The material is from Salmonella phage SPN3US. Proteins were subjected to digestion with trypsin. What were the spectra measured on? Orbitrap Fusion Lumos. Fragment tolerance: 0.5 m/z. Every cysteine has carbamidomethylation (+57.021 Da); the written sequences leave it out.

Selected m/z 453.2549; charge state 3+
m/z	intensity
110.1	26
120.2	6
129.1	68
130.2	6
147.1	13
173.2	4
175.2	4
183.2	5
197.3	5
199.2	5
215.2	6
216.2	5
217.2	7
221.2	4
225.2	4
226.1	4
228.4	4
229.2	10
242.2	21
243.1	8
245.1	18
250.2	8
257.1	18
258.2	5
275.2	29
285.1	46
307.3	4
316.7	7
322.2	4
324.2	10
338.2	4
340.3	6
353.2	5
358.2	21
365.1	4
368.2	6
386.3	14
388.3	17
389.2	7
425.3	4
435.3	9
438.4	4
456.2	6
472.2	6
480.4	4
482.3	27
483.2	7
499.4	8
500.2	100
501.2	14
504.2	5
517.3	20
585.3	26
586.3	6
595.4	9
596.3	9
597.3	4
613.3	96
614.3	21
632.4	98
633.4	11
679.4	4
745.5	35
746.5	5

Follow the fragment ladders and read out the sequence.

Precursor: m/z 453.2549; charge: 3+; neutral mass: 1356.743 Da.

y series, C-terminal end first, starting from the mass of water plus a proton (19.018):
y1 147.1: +128.1 = K/Q
y2 275.2: +128.1 = K/Q
y3 388.3: +113.1 = L/I
y4 517.3: +129.0 = E
y5 632.4: +115.1 = D
y6 745.5: +113.1 = L/I
Whole peptide (MH+) minus the last y ion: 612.3 = a stretch of undetermined residues

b-ion ladder, read starting at the N-terminus, from a single proton (1.007):
b2 285.1: +284.1 = maybe F + H, or H + M(+15.99), or K/Q + R; order not shown
b3 386.3: +101.2 = T
b4 500.2: +113.9 = N
b5 613.3: +113.1 = L/I

From these steps alone: <284.1>TNLLDEL(K/Q)(K/Q). Read L as L or I.

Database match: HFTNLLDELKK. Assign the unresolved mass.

HF accounts for the 284.1 gap (calc. 284.127).
The whole peptide comes to 1356.740 Da, against 1356.743 measured.

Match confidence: near certain, 99%
Peak assignments: immonium H = 110.1; immonium F = 120.2; y1-H2O = 129.1; y1 = 147.1; a2 = 257.1; y2 = 275.2; b2 = 285.1; b5^2+ = 307.3; y5^2+ = 316.7; a3 = 358.2; b3-H2O = 368.2; b3 = 386.3; y3 = 388.3; y3 isotope = 389.2; b4-H2O = 482.3; y4-H2O = 499.4; b4 = 500.2; b4 isotope = 501.2; y4 = 517.3; b5-NH3 = 596.3; b5 = 613.3; b5 isotope = 614.3; y5 = 632.4; y5 isotope = 633.4; y6 = 745.5; y6 isotope = 746.5